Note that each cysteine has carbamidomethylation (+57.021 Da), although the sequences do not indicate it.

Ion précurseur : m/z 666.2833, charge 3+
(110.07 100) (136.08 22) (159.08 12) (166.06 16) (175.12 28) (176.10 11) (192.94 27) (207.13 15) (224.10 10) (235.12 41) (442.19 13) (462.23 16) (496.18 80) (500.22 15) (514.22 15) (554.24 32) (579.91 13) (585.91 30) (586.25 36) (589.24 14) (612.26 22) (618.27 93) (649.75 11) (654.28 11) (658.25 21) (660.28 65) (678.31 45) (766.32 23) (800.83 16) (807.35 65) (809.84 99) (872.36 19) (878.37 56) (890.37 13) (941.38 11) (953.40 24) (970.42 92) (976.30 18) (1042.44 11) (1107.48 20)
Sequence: GSPHSSSSYHYQ(+0.98)SEGTER - 99%
Elemental formula: C82H117N25O34
Theoretical neutral mass: 1995.8195 Da
Explained intensity: 70%
Bonds covered: 10 of 17
Organism: Homo sapiens
Interpreted peaks: 110.07 is imm(H), 809.84 is y14^2, 618.27 is y16^3, 970.42 is y8, 807.35 is y7, 878.37 is y15^2, 678.31 is y6, 235.12 is int. PH, 586.25 is y15^3 13C, 554.24 is y9^2, 585.91 is y15^3, 175.12 is y1, 766.32 is y13^2, 136.08 is imm(Y), 1107.48 is y9, 872.36 is b9-18, 800.83 is y14-18^2, 462.23 is y4, 514.22 is b10^2, 207.13 is int. PH-28, 890.37 is b9, 159.08 is int. GT, 224.10 is b3-18

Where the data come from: Sample species: Homo sapiens. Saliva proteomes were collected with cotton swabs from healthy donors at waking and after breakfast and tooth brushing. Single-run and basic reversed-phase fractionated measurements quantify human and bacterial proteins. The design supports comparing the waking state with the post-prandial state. Recorded for this sample: material: saliva; clinical group: healthy; fraction: 1. Proteolytic enzyme: trypsin. Fragmentation method: HCD.